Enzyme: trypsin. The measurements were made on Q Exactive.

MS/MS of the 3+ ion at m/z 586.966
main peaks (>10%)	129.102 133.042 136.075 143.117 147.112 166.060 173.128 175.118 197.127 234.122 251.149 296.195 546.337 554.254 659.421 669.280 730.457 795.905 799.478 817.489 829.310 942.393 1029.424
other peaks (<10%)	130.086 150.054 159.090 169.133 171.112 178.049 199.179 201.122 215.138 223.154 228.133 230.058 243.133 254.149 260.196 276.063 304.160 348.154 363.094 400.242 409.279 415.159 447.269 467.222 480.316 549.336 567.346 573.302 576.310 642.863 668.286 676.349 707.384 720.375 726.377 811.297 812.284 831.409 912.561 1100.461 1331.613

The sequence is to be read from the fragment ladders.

The precursor appears at m/z 586.966 with charge 3+; its neutral mass is 1757.876 Da.

Here is the y series, read from the C-terminus and starting from water plus a proton (19.018):
y1 175.118: +156.100 = R
y2 304.160: +129.042 = E
y3 467.222: +163.062 = Y
y4 554.254: +87.032 = S
y5 669.280: +115.026 = D
y6 829.310: +160.030 = C(+57.02)
y7 942.393: +113.083 = L/I
y8 1029.424: +87.031 = S
y9 1100.461: +71.037 = A
MH+ minus the last y ion: 658.42 = an unresolved gap

b ladder from the N-terminus, baseline proton = 1.007:
b2 251.149: +250.142 = a gap that could be H + L/I
b4 447.269: +196.120 = a gap that could be P + V
b5 546.337: +99.068 = V
b6 659.421: +113.084 = L/I
b7 730.457: +71.036 = A
b8 817.489: +87.032 = S

Together the steps give <gap 250.142><gap 196.120>VLASLC(+57.02)DSYER, with each open stretch written as its mass. Any L could be I.

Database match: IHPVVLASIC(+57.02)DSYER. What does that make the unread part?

250.142: IH, 250.143 by calculation
196.120: PV, 196.121 by calculation
Peptide mass: 1757.877 Da (calculated).

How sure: very strong, 99%
Fragment ions:
175.118 → y1
304.160 → y2
467.222 → y3
554.254 → y4
669.280 → y5
829.310 → y6
415.159 → y6^2
942.393 → y7
1029.424 → y8
1100.461 → y9
251.149 → b2
447.269 → b4
546.337 → b5
659.421 → b6
730.457 → b7
817.489 → b8
811.297 → y6-H2O
812.284 → y6-NH3
799.478 → b8-H2O
400.242 → b8-H2O^2
912.561 → b9-H2O
223.154 → a2
169.133 → internal PV-CO
173.128 → internal SI-CO
197.127 → internal PV
201.122 → internal SI
276.063 → internal C(+57.02)D
296.195 → internal PVV
363.094 → internal C(+57.02)DS
409.279 → internal PVVL
480.316 → internal PVVLA
567.346 → internal PVVLAS
133.042 → Imm-C(cam)
136.075 → Imm-Y